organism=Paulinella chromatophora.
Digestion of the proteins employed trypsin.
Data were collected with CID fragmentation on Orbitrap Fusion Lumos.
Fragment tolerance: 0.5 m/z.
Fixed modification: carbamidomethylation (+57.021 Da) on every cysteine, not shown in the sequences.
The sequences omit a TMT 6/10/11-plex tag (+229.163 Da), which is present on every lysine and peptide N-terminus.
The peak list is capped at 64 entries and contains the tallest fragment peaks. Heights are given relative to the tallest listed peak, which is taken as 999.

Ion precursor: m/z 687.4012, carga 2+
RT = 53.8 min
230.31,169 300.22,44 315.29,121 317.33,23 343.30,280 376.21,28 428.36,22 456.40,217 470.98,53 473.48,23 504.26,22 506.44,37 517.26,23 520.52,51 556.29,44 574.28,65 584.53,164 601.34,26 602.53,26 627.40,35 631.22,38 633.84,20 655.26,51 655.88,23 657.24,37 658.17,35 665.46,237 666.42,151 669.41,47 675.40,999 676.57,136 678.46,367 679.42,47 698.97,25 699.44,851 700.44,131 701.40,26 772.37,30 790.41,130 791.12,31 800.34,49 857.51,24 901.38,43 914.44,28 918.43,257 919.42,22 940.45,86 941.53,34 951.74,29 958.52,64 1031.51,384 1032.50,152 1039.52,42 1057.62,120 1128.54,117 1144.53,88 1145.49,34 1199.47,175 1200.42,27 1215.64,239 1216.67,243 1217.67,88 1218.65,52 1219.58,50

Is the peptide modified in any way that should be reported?
Negative.

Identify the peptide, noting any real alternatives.
LLQDTGTVAAR
Probability correct: 99%

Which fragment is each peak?
317.33 y3, 517.26 y5, 574.28 y6, 675.40 y7, 790.41 y8, 918.43 y9, 1031.51 y10, 343.30 b1, 456.40 b2, 584.53 b3, 699.44 b4, 800.34 b5, 857.51 b6, 958.52 b7, 1057.62 b8, 1128.54 b9, 300.22 y3-NH3, 772.37 y8-H2O, 901.38 y9-NH3, 940.45 b7-H2O, 1039.52 b8-H2O, 315.29 a1, 428.36 a2, 678.46 precursor-H2O^2, 676.57 y7 isotope, 700.44 b4 isotope, 919.42 y9 isotope, 1032.50 y10 isotope

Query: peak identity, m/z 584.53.
The signal at m/z 584.53 corresponds to b3, namely the first 3 residues (LLQ), charge 1+.

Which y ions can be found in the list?
y3, y5, y6, y7, y8, y9 and y10.

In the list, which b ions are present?
b1, b2, b3, b4, b5, b6, b7, b8 and b9.